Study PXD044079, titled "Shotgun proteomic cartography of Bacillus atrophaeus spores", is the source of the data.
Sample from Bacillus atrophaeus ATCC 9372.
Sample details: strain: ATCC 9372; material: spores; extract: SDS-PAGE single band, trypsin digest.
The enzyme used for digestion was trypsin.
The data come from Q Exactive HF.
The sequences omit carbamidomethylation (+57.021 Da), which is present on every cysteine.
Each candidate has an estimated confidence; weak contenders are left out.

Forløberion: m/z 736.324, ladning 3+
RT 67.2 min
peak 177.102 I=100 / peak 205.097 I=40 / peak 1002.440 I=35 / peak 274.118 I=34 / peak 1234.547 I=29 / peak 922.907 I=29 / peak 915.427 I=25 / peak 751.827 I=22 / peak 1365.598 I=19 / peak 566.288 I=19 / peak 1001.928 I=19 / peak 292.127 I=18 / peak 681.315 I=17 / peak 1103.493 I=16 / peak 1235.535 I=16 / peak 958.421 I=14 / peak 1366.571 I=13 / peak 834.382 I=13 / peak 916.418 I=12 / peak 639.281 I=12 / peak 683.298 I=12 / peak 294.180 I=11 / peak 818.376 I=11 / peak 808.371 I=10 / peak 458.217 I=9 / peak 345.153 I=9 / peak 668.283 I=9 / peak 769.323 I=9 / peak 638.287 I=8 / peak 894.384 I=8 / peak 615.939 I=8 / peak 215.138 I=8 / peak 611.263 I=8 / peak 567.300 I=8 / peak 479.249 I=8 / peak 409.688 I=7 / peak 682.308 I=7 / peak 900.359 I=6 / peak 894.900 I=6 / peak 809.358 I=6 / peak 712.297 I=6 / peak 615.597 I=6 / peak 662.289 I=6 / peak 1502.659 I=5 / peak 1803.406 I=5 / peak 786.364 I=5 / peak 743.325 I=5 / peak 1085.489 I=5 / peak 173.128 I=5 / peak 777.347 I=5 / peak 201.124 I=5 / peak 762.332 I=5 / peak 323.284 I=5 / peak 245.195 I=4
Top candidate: GFSAGGDIHMMTSPHDSGQFK, 0.99
Chemical formula: C94H139N27O31S2; Monoisotopic mass: 2205.9572 Da; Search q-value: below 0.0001; From protein: Enoyl-CoA hydratase (BATR1942_02560, A0ABM5LUZ2); Position in protein: 57-77; Protein's organism: Bacillus atrophaeus; Measured neutral mass: 2205.950 Da; Residues whose order the peaks leave open: G1-F2, G6-D7, T12-S13, S17-Q19, F20-K21
Assigned peaks: y2 294.180; y5 566.288; y6 681.315; y7 818.376; y7(2+) 409.688; y8 915.427; y8(2+) 458.217; y10 1103.493; y11 1234.547; y12 1365.598; y12(2+) 683.298; y13 1502.659; y13(2+) 751.827; y14(2+) 808.371; y16(2+) 894.384; y17(2+) 922.907; y18(2+) 958.421; y18(3+) 639.281; y19(2+) 1001.928; b2 205.097; b3 292.127; y10-H2O 1085.489; y13-NH3(2+) 743.325; b3-H2O 274.118; b4-H2O 345.153; a2 177.102